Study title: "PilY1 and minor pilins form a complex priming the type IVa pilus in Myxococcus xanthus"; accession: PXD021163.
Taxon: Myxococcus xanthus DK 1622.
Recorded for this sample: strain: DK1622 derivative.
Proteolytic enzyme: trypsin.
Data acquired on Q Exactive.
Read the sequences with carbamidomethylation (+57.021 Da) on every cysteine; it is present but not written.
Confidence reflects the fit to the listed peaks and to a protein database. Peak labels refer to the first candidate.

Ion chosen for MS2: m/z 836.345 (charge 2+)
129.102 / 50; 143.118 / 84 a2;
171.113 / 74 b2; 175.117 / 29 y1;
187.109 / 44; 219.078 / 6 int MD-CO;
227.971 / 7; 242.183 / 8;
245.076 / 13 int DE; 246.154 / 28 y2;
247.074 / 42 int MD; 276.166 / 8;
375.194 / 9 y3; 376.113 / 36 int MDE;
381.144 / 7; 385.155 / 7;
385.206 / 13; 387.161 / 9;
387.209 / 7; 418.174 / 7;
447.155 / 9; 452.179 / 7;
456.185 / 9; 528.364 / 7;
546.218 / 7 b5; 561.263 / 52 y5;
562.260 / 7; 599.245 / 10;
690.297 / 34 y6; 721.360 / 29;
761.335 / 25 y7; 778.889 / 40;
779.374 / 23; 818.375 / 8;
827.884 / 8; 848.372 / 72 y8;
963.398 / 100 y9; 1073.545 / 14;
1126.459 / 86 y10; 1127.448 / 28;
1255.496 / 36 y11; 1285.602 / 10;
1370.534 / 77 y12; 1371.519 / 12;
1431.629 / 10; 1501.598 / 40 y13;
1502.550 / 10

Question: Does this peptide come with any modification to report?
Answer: No modification to report.

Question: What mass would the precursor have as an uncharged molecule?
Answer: Multiplying (m/z − 1.00728) by 2 gives a neutral mass of 1670.675 Da.

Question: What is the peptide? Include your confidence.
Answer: AVMDEYDSAEGEEAR
How sure: very strong, 99%

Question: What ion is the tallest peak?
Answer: Ion: y9. m/z: 963.398. Corresponds to the last 9 residues (DSAEGEEAR), charge 1+.

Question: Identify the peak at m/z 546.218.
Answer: Ion: b5. m/z: 546.218. Corresponds to the first 5 residues (AVMDE), charge 1+.

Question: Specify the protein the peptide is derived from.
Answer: von Willebrand factor type A domain protein (MXAN_2537, Q1D9B7), residues 440 to 454.

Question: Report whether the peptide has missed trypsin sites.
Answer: None present.